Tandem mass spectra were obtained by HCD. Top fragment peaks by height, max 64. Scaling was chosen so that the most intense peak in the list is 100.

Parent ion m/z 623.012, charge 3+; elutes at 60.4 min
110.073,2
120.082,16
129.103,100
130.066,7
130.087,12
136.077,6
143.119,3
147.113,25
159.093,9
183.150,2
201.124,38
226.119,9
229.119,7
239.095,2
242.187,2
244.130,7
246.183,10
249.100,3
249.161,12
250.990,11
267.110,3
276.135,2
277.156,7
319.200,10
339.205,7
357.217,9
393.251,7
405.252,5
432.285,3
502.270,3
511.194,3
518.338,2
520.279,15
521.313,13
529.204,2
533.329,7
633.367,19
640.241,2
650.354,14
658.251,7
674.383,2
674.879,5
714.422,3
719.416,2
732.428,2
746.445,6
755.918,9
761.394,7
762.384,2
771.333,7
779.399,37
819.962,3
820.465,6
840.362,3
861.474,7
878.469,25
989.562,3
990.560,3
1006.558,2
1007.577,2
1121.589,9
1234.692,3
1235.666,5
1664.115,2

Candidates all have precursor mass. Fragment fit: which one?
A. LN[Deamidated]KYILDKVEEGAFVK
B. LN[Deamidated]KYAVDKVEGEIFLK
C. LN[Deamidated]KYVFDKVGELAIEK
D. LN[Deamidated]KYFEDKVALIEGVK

Best fit: A
Matched b and y ions stand at 20 for A, 7 for B, 7 for C and 8 for D.

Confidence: 0.99
Marked peaks: 129.103 y1-H2O, 201.124 a2, 779.399 y7, 878.469 y8, 147.113 y1, 633.367 b5, 120.082 Imm-F, 520.279 b4, 650.354 y6, 521.313 y5, 249.161 internal YI-CO, 130.087 y1-NH3, 246.183 y2, 357.217 b3, 1121.589 y10, 755.918 y13^2, 861.474 b7, 244.130 internal N[Deamidated]K, 393.251 y3, 761.394 y7-H2O, 339.205 b3-H2O, 229.119 b2, 277.156 internal YI, 746.445 b6, 136.077 Imm-Y, 405.252 internal KYI, 502.270 b4-H2O, 1234.692 y11, 990.560 b8 13C, 819.962 y14^2, 989.562 b8, 1006.558 y9, 518.338 internal KYIL, 674.383 y12^2, 276.135 internal GAF